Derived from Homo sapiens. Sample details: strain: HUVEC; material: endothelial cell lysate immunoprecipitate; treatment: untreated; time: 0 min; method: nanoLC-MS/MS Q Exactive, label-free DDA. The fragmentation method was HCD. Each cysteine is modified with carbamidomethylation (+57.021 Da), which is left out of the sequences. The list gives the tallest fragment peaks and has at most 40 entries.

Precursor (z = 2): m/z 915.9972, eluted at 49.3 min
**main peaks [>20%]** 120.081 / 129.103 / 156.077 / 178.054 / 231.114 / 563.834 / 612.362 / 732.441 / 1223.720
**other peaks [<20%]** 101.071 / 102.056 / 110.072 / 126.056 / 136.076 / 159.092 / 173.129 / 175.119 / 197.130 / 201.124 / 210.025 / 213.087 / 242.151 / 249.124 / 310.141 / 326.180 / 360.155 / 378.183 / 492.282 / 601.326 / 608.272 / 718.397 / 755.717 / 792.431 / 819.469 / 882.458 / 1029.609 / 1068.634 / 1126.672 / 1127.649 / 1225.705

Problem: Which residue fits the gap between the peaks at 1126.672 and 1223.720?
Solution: Spacing 97.048 -> proline (P), residue mass 97.053.

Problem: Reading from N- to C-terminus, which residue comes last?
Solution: The residue is histidine (H).

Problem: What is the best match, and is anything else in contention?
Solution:
* FTFPDPPPLSPPVLGLH [99%]

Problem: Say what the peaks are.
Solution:
110.072 → imm H
120.081 → imm F
156.077 → y1+
173.129 → int(LS-CO)
197.130 → int(PV)
201.124 → int(LS)
213.087 → int(PD)
231.114 → b2-H2O+
249.124 → b2+
310.141 → int(PDP)
326.180 → y3+
360.155 → int(FPD)
378.183 → b3-H2O+
492.282 → int(PPPLS)
563.834 → y11++
608.272 → b5+
612.362 → y12++
718.397 → y14++
732.441 → y7+
819.469 → y8+
1029.609 → y10+
1126.672 → y11+
1223.720 → y12+

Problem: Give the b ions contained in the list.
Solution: b2 and b5.

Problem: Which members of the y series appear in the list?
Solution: y1, y3, y7, y8, y10, y11, y12 and y14.

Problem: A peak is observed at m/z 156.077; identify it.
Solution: You are looking at y1+ at m/z 156.077, which corresponds to the last residue (H), charge 1+.